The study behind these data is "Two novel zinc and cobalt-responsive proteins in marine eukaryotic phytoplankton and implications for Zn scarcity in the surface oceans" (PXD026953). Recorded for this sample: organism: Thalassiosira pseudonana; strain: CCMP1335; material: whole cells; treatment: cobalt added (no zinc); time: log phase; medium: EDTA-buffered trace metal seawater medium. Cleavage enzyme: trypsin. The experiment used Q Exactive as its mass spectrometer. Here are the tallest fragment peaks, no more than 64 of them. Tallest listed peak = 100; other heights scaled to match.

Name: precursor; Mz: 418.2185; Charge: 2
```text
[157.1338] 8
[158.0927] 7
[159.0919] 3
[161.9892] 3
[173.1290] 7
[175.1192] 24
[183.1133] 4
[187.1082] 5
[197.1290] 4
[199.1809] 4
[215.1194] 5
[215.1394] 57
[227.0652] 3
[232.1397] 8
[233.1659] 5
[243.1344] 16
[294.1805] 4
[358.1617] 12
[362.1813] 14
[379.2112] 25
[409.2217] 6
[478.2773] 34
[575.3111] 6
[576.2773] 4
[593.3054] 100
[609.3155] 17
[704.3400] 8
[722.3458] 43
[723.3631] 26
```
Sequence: LEDVFGR [secure]
PTMs: none; Elemental formula: C37H58N10O12; Error: -1.3 ppm; Backbone bonds with an ion: 6 of 6; Residues whose order the peaks leave open: none
Explained peaks:
mz,ion
158.0927,y1-NH3
175.1192,y1
215.1394,a2
232.1397,y2
243.1344,b2
358.1617,b3
362.1813,y3-NH3
379.2112,y3
478.2773,y4
576.2773,y5-NH3
593.3054,y5
704.3400,y6-H2O
722.3458,y6